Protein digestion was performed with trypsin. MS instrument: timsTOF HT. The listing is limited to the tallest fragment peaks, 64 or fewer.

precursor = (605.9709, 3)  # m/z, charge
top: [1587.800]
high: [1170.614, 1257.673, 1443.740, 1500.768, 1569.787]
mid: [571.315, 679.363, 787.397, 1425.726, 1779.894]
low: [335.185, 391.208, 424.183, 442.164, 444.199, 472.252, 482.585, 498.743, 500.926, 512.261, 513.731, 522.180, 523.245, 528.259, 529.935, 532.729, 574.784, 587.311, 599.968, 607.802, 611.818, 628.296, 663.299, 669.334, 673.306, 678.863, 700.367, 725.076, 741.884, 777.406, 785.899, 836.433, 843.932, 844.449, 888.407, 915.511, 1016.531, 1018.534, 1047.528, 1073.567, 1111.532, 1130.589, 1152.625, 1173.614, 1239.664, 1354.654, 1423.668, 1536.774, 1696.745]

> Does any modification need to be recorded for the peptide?
The answer is no.

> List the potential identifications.
- EVSGSVSPGTKSEVHTSK (secure)

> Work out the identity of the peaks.
472.252 (y4+) | 571.315 (y5+) | 700.367 (y6+) | 787.397 (y7+) | 1016.531 (y9+) | 1073.567 (y10+) | 1170.614 (y11+) | 678.863 (y13++) | 1443.740 (y14+) | 1500.768 (y15+) | 500.926 (y15+++) | 1587.800 (y16+) | 529.935 (y16+++) | 843.932 (y17++) | 1425.726 (y14-H2O+) | 741.884 (y15-H2O++) | 1569.787 (y16-H2O+) | 785.899 (y16-NH3++) | 628.296 (b7-H2O+) | 599.968 (precursor-H2O+++)